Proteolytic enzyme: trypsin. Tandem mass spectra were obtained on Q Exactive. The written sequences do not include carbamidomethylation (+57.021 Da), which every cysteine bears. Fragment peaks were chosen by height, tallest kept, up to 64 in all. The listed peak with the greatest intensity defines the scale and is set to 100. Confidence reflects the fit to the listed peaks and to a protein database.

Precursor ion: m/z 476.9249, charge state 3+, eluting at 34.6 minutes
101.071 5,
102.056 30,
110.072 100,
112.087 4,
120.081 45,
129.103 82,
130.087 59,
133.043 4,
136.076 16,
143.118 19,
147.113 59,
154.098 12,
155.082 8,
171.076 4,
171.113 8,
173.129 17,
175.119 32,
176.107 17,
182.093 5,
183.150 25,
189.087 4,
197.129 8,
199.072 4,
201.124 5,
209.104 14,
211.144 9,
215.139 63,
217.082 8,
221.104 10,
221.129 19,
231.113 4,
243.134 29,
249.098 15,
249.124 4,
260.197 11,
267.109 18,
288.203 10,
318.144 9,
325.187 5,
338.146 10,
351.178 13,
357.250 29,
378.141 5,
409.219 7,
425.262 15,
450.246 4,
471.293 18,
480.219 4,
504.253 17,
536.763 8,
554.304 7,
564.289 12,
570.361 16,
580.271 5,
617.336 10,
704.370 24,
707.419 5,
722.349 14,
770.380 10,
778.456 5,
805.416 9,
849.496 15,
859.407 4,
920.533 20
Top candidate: LEEHAAAHVNPLK (0.99)
Mods: none; Precursor error: +0.5 ppm; Intensity explained: 63%; Backbone bonds with an ion: 10 of 12; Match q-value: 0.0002; Neutral mass: 1427.753 Da
Fragment annotation: imm. E at 102.056 | imm. H at 110.072 | y(1)-H2O at 129.103 | y(1)-NH3 at 130.087 | y(1) at 147.113 | internal-PL-CO at 183.150 | internal-HA at 209.104 | internal-PL at 211.144 | a(2) at 215.139 | b(2) at 243.134 | internal-EH-H2O at 249.098 | y(2) at 260.197 | internal-EH at 267.109 | internal-NPL at 325.187 | internal-EHA at 338.146 | internal-HVN at 351.178 | y(3) at 357.250 | y(4) at 471.293 | b(10)^2 at 536.763 | y(5) at 570.361 | b(5) at 580.271 | y(6) at 707.419 | b(7) at 722.349 | y(7) at 778.456 | y(8) at 849.496 | b(8) at 859.407 | y(9) at 920.533